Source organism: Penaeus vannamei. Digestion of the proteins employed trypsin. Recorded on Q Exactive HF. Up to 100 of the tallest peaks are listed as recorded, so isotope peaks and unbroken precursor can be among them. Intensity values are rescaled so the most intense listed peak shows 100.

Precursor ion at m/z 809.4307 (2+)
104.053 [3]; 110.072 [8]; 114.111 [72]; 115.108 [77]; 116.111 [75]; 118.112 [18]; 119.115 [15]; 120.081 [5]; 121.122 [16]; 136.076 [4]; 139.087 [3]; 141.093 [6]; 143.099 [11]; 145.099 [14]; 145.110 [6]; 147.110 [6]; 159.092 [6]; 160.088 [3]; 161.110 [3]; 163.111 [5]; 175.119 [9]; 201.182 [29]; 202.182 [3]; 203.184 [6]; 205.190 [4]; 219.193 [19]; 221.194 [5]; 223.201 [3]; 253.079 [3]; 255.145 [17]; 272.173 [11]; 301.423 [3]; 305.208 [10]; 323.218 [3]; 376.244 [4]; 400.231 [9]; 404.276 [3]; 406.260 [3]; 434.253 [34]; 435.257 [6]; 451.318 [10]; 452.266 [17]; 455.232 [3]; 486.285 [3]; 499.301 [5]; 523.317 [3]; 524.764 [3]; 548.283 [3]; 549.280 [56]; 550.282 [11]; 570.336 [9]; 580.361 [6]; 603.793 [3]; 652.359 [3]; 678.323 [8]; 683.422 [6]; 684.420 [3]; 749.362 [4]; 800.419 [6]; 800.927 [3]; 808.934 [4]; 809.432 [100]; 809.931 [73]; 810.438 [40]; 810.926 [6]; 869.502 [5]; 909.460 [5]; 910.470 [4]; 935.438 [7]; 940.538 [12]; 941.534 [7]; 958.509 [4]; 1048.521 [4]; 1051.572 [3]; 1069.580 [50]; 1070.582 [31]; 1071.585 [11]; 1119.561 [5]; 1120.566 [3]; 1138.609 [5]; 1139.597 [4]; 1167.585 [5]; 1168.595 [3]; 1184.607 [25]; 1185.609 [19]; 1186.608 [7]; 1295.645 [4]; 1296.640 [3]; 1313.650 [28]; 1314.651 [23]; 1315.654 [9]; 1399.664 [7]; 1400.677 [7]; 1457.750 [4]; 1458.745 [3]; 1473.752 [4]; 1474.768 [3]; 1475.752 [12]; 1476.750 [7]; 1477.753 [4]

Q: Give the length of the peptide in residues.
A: Residue count: 12.

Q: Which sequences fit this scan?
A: [iTRAQ8plex]-EN[Deamidated]EAWLAVGAPR
Confidence: 99%

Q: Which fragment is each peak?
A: reporter ion (114.11); reporter ion (115.11); reporter ion (116.11); reporter ion (118.11); reporter ion (119.12); reporter ion (121.12); imm(W) (159.09); y1+ (175.12); y2-NH3+ (255.15); y2+ (272.17); y4+ (400.23); a1+ (406.26); b1+ (434.25); b1+ iso1 (435.26); y5+ (499.30); b2+ (549.28); b2+ iso1 (550.28); y6+ (570.34); b3+ (678.32); y7+ (683.42); y7+ iso1 (684.42); b4+ (749.36); precursor-H2O++ (800.42); precursor-H2O++ iso1 (800.93); precursor++ (809.43); precursor++ iso1 (809.93); precursor++ iso2 (810.44); y8+ (869.50); b5+ (935.44); y9+ (940.54); y9+ iso1 (941.53); b6+ (1048.52); y10-H2O+ (1051.57); y10+ (1069.58); y10+ iso1 (1070.58); y10+ iso2 (1071.59); b7+ (1119.56); b7+ iso1 (1120.57); y11-NH3+ (1167.59); y11-NH3+ iso1 (1168.60); y11+ (1184.61); y11+ iso1 (1185.61); y11+ iso2 (1186.61)

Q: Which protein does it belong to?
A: Integrin alpha 4 (C7M84_016825, A0A3R7SKY0), residues 58 to 69.

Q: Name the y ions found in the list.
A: y1, y2, y4, y5, y6, y7, y8, y9, y10 and y11.

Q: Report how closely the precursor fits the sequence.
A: Calculated m/z 809.4305 implies an error of +0.2 ppm.